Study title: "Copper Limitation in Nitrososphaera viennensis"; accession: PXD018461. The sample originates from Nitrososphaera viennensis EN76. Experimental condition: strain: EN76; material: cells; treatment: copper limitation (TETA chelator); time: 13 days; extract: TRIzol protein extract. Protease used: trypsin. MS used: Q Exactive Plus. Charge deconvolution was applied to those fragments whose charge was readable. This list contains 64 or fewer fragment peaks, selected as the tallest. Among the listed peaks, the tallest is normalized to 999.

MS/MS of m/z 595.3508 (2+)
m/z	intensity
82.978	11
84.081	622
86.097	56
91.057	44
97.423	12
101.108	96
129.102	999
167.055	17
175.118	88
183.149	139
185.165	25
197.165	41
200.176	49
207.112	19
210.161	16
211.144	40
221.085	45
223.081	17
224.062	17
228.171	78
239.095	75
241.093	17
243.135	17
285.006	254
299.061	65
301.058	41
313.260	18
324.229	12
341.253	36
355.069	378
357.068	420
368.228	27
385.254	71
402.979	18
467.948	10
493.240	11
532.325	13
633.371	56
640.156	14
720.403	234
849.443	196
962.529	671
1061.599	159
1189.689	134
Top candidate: KVLESTFPLR
Confidence: 99%
PTMs: none; Elemental formula: C55H92N14O15; Calculated monoisotopic mass: 1188.6867 Da; Mass error: +0.3 ppm; Backbone bonds with an ion: 8 of 9; Precursor neutral mass: 1188.687 Da; Order not shown by the fragments: P8-L9
Labelled peaks: {"84.081": "imm. K-NH3", "86.097": "imm. L/I", "101.108": "a1", "175.118": "y1", "200.176": "a2", "210.161": "b2-H2O", "211.144": "b2-NH3", "228.171": "b2", "313.260": "a3", "324.229": "b3-NH3", "341.253": "b3", "368.228": "y3-NH3", "385.254": "y3", "532.325": "y4", "633.371": "y5", "720.403": "y6", "849.443": "y7", "962.529": "y8", "1061.599": "y9", "1189.689": "precursor"}